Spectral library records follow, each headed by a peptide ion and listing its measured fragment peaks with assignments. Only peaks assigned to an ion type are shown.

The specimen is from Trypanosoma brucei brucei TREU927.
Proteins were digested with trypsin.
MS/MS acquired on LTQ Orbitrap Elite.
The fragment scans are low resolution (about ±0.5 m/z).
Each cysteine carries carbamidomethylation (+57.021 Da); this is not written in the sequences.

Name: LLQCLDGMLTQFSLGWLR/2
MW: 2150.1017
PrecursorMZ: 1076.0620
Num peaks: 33
474.4 15 y3
531.3 52 y4
644.5 32 y5
731.5 88 y6
732.5 30 y6 13C
743.5 16 b6
878.6 74 y7
879.5 36 y7 13C
931.6 28 b8
954.3 18 y16-H2O²⁺
1006.7 67 y8
1007.8 24 y8 13C
1019.7 13 y17²⁺
1044.6 42 b9
1045.7 15 b9 13C
1107.7 100 y9
1108.7 43 y9 13C
1145.7 23 b10
1146.8 15 b10 13C
1220.8 88 y10
1221.7 41 y10 13C
1255.7 12 b11-H2O
1256.6 12 b11-NH3
1273.8 17 b11
1351.9 17 y11
1408.8 56 y12
1409.8 39 y12 13C
1420.9 25 b12
1421.7 22 b12 13C
1523.9 36 y13
1525.0 31 y13 13C
1603.0 20 b14-H2O
1797.0 14 y15
Confidence: confident, 99%

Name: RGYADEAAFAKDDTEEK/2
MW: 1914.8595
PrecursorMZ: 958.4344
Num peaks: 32
506.3 45 y4
563.2 100 b5
564.2 24 b5 13C
621.3 41 y5
692.3 40 b6
706.0 18 b13²⁺
718.4 17 y6-H2O
736.3 35 y6
737.3 16 y6 13C
763.3 27 b7
821.1 17 b15²⁺
834.4 65 b8
835.4 22 b8 13C
864.3 22 y7
885.6 53 b16²⁺
935.4 25 y8
949.6 35 precursor-H2O²⁺
981.5 55 b9
982.5 27 b9 13C
1052.5 67 b10
1053.5 37 b10 13C
1082.5 20 y9
1180.6 58 b11
1181.7 35 b11 13C
1224.6 17 y11
1295.6 64 b12
1296.6 40 b12 13C
1353.6 53 y12
1354.6 27 y12 13C
1410.6 61 b13
1411.7 44 b13 13C
1640.8 20 b15
Confidence: confident, 99%

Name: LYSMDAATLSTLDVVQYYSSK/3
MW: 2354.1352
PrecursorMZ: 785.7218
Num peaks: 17
321.2 42 y3
484.3 45 y4
625.5 34 b12-H2O²⁺
647.4 66 y5
741.4 49 b14²⁺
752.4 47 b7
775.6 45 y6
776.5 28 y6 13C
874.5 100 y7
875.6 38 y7 13C
931.4 26 y17²⁺
936.4 64 b17²⁺
966.6 29 b9
973.4 31 y8
1040.0 47 y19²⁺
1062.0 29 b19²⁺
1088.6 49 y9
Confidence: confident, 99%

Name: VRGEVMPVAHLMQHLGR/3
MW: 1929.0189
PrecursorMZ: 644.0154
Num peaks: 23
345.2 12 y3
385.4 13 b7²⁺
482.4 20 y4
496.5 33 y8²⁺
539.0 100 b10²⁺
581.5 22 y10²⁺
595.6 54 b11²⁺
610.5 33 y5
611.3 13 y5 13C
630.1 15 y11²⁺
672.5 30 b6
725.3 23 b13²⁺
741.5 71 y6
742.5 37 y6 13C
793.7 20 b14²⁺
838.3 23 y15²⁺
850.3 12 b15²⁺
854.5 41 y7
855.6 28 y7 13C
868.7 19 b8
939.6 60 b9
940.6 22 b9 13C
1062.8 11 y9
Confidence: confident, 99%